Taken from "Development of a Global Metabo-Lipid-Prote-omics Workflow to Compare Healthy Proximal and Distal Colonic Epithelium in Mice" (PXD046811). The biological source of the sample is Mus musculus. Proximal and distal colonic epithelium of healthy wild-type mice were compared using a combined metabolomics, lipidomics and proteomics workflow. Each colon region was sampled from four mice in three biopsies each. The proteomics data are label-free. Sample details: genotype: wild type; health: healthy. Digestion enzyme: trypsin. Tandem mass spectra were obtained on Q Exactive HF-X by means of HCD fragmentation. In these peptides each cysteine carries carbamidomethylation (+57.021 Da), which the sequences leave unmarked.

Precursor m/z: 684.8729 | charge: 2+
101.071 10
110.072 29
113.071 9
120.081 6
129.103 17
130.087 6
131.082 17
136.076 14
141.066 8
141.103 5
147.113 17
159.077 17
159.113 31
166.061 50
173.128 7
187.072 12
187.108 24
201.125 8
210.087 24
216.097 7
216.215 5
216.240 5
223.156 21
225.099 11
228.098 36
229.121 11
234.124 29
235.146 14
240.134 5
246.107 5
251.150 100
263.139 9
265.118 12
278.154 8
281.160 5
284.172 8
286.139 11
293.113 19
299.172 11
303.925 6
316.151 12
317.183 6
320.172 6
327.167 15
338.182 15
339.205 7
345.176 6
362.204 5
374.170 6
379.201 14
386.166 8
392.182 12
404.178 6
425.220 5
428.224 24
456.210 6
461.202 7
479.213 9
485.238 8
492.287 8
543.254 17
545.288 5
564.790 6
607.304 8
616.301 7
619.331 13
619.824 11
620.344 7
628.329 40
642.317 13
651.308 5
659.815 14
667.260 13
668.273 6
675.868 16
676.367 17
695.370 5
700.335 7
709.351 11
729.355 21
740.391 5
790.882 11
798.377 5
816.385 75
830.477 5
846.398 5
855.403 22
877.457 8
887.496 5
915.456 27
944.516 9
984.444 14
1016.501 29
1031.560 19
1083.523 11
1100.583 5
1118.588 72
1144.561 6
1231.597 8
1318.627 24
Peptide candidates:
1. IHSSGGPLQITMK - high
Modified residues: none; Elemental formula: C59H101N17O18S; Calculated mass: 1367.7231 Da; Bonds covered: 11 of 12; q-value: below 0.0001; From protein: Phosphopantothenate--cysteine ligase (Ppcs, Q8VDG5); Protein positions: 196-208; Species: Mus musculus; Residues the ladder does not order: P7-L8
Fragment assignments:
Q immonium: 101.071
H immonium: 110.072
y1-H2O: 129.103
y1-NH3: 130.087
y1: 147.113
a2: 223.156
b2: 251.150
y2: 278.154
b3-H2O: 320.172
b3: 338.182
int. PLQ: 339.205
y3: 379.201
b4: 425.220
y4: 492.287
y12-H2O++: 619.331
y12-NH3++: 619.824
y5: 620.344
y12++: 628.329
precursor-H2O++: 675.868
precursor-NH3++: 676.367
y7: 830.477
b9: 877.457
y8: 887.496
y9: 944.516
y10: 1031.560
y11-H2O: 1100.583
y11: 1118.588